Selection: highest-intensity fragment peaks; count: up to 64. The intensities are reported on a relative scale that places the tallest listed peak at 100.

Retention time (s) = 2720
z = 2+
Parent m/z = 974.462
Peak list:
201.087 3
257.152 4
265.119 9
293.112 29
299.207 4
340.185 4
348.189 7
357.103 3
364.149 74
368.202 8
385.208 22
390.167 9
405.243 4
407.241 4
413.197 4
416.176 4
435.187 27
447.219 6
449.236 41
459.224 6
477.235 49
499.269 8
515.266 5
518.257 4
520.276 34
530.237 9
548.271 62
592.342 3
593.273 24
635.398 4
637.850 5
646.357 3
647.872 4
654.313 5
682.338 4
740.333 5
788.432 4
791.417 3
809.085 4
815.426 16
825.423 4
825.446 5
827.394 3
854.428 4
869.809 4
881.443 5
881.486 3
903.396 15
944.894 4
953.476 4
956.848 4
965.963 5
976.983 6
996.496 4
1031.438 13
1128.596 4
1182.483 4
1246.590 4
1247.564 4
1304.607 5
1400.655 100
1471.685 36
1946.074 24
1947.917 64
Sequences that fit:
#1 YEAIAPGLTEYFSEAMR - 0.99
Chemical formula: C88H130N20O28S
Calculated mass: 1946.9084 Da
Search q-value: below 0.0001
Protein's organism: Caulobacter vibrioides
Precursor neutral mass: 1946.909 Da
Order taken from the database: Y1-E2, P6-G7, T9-E10, S13-R17
Assignments: 593.273 = y5, 740.333 = y6, 903.396 = y7, 1246.590 = y10, 1400.655 = y12, 1471.685 = y13, 293.112 = b2, 364.149 = b3, 477.235 = b4, 548.271 = b5, 815.426 = b8, 459.224 = b4-H2O, 265.119 = a2, 449.236 = a4, 520.276 = a5, 965.963 = precursor-NH3++, 1947.917 = precursor, 201.087 = internal EA, 385.208 = internal EAIA, 435.187 = internal FSEA

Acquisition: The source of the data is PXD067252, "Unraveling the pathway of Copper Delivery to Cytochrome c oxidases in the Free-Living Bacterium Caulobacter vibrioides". Sample organism: Caulobacter vibrioides NA1000. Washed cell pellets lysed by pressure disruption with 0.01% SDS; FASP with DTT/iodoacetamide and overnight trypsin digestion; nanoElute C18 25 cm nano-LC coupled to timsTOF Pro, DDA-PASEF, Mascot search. Protein digestion was performed with trypsin. Spectra from timsTOF Pro.